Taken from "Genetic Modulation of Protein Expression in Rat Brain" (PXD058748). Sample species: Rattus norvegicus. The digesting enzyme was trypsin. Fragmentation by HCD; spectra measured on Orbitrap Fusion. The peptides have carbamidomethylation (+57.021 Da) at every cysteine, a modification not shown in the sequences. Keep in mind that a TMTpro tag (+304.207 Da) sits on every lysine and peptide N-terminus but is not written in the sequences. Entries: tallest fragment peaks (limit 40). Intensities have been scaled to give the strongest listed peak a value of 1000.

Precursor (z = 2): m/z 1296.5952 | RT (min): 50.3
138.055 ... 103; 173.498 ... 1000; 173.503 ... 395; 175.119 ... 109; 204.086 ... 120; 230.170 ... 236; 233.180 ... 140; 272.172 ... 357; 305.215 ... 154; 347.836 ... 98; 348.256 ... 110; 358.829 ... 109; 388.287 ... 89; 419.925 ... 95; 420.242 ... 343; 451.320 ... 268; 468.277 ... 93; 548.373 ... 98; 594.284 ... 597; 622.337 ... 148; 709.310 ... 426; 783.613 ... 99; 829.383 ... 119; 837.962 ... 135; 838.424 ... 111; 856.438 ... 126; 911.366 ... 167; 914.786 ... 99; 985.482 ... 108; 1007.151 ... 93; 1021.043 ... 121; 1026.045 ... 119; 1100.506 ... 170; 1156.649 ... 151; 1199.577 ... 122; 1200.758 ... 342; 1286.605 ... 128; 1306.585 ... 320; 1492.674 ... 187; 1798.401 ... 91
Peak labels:
  175.119 y1
  594.284 y6
  709.310 y7
  911.366 y9
  1306.585 y13
  1492.674 y15
  420.242 b1
  622.337 b3
  856.438 b5
  985.482 b6
  1100.506 b7
  1199.577 b8
  1286.605 b9
  838.424 b5-H2O
  305.215 cleaved tag
Sequence: DTTSFEDVSPQGISDDSSTGSR - very strong
Theoretical neutral mass: 2591.1796 Da
Precursor mass error: -1.4 ppm
Matched intensity: 41%
Bond coverage: 11 of 21
Taxon: Rattus norvegicus
Measured neutral mass: 2591.176 Da